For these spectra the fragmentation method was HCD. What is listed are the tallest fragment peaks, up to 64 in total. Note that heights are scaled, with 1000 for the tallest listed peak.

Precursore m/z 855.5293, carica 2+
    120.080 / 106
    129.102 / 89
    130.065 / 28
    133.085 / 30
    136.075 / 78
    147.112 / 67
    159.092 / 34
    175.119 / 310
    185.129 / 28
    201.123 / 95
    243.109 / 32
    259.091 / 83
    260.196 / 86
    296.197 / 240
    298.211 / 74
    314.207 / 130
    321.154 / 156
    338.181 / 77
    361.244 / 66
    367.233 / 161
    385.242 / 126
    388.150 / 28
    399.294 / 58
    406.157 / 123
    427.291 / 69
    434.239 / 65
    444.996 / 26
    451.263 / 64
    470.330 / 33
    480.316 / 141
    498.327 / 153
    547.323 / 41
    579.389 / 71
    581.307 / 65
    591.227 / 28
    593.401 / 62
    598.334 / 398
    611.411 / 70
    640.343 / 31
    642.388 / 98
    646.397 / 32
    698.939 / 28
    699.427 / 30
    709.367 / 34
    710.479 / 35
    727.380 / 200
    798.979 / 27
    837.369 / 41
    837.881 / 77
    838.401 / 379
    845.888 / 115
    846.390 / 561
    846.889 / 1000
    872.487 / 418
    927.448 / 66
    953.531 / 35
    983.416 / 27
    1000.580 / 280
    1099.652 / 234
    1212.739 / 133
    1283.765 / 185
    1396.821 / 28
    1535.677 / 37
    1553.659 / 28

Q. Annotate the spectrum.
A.
ion	m/z
y1	147.112
y2	260.196
y3	361.244
y4	547.323
y5	646.397
y7	872.487
y8	1000.580
y9	1099.652
y10	1212.739
y11	1283.765
y11 2+	642.388
b2	201.123
b3	314.207
b4	427.291
b5	498.327
b6	611.411
b7	710.479
y1-H2O	129.102
b3-H2O	296.197
b5-H2O	480.316
b6-H2O	593.401
a4	399.294
a5	470.330
int. LLA	298.211
int. SLLA	385.242
immonium W	159.092

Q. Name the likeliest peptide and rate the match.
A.
1. LSLLALVKPEVWTLK: 99%

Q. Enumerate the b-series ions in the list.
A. b2, b3, b4, b5, b6 and b7.

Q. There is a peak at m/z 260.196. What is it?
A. The peak at m/z 260.196 belongs to y2, i.e. the last 2 residues (LK), charge 1+.